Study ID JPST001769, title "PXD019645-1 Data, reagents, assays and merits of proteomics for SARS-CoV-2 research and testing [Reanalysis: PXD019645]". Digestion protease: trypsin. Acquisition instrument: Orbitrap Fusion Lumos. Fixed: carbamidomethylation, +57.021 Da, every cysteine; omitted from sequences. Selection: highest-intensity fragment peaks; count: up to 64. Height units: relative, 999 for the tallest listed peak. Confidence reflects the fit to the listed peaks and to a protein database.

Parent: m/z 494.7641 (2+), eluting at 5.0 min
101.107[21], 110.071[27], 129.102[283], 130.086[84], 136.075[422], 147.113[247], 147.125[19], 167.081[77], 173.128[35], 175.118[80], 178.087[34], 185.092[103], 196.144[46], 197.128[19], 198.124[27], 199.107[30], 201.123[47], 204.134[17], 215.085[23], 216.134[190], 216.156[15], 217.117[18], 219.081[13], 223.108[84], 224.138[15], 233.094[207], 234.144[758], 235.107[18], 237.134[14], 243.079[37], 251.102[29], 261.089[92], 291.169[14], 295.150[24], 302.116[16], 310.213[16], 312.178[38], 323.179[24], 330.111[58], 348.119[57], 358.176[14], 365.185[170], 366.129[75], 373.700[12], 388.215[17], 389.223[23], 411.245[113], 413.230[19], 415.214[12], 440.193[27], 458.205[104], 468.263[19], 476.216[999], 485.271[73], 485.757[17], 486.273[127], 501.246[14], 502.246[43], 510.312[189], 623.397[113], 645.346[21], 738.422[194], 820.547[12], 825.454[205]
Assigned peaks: y_1 at 175.12 | y_2 at 312.18 | y_3 at 411.25 | y_4 at 510.31 | y_5 at 623.40 | y_6 at 738.42 | y_7 at 825.45 | y_7 2+ at 413.23 | b_2 at 251.10 | b_3 at 366.13 | y_2-NH3 at 295.15 | b_2-H2O at 233.09 | b_3-H2O at 348.12 | a_2 at 223.11 | parent-H2O 2+ at 485.76 | internal SDIV at 415.21 | immonium H at 110.07 | immonium Y at 136.08
Proposed sequence: YSDIVVHR
Chance of being right: 0.99
Other contenders: none
Formula: C44H69N13O13
Monoisotopic mass: 987.5138 Da
Precursor error: -0.1 ppm
Explained intensity: 32%
Bond coverage: 7 of 7
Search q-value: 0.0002